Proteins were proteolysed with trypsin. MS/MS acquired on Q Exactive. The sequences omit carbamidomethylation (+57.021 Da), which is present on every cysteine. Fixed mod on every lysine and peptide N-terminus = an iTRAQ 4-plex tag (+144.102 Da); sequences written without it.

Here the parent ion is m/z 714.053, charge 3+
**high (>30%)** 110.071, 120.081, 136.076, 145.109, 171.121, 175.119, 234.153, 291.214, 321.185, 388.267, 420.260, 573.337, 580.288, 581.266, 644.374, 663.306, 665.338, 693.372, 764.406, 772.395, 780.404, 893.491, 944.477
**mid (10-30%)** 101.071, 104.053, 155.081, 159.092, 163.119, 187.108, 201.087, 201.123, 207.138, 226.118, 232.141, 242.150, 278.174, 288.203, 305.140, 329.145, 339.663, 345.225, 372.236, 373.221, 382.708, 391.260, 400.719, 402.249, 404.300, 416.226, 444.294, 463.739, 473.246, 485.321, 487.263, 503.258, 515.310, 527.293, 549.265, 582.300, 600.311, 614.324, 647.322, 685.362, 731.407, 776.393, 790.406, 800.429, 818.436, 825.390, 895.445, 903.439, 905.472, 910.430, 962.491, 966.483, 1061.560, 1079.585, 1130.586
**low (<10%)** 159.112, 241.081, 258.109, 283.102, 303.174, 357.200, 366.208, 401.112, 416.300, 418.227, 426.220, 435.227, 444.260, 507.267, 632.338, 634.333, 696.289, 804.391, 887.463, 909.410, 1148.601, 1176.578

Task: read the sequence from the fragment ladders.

A neutral mass of 2139.137 Da follows from the precursor at m/z 714.053 with charge 3+.

y series, read from the C-terminus, beginning at water plus a proton (19.018):
y1 291.214: +272.196 = K(+144.10)
y2 420.260: +129.046 = E
y3 580.288: +160.028 = C(+57.02)
y4 693.372: +113.084 = L/I
y5 780.404: +87.032 = S
y6 893.491: +113.087 = L/I
y? 1079.585: +186.094 = a mass that would fit W, or S + V
Remaining mass between the last y ion and MH+: 1060.56 = residues not identified by this step

Reading from the N-terminal end, the b series starts at a proton (1.007):
b1 232.141: +231.134 = S with the terminal +144.10
b2 345.225: +113.084 = L/I
b3 444.294: +99.069 = V
b4 573.337: +129.043 = E
b5 644.374: +71.037 = A
b6 731.407: +87.033 = S
b7 818.436: +87.029 = S
b8 905.472: +87.036 = S
b9 962.491: +57.019 = G
b10 1061.560: +99.069 = V
b11 1148.601: +87.041 = S

The complement of y 893.491 lies 99.06 from b 1148.601: V

The spectrum matches SLVEASSSGVSVLSLCEK, whose calculated mass is 2139.134 Da. The mass differences alone cannot distinguish L from I.

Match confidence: 99%
Interpreted peaks: {"145.109": "cleaved tag", "232.141": "b(1)", "291.214": "y(1)", "345.225": "b(2)", "402.249": "y(2)-H2O", "416.300": "a(3)", "420.260": "y(2)", "444.294": "b(3)", "573.337": "b(4)", "580.288": "y(3)", "644.374": "b(5)", "693.372": "y(4)", "731.407": "b(6)", "780.404": "y(5)", "800.429": "b(7)-H2O", "818.436": "b(7)", "887.463": "b(8)-H2O", "893.491": "y(6)", "905.472": "b(8)", "944.477": "b(9)-H2O", "962.491": "b(9)", "1061.560": "b(10)", "1079.585": "y(8)", "1130.586": "b(11)-H2O", "1148.601": "b(11)"}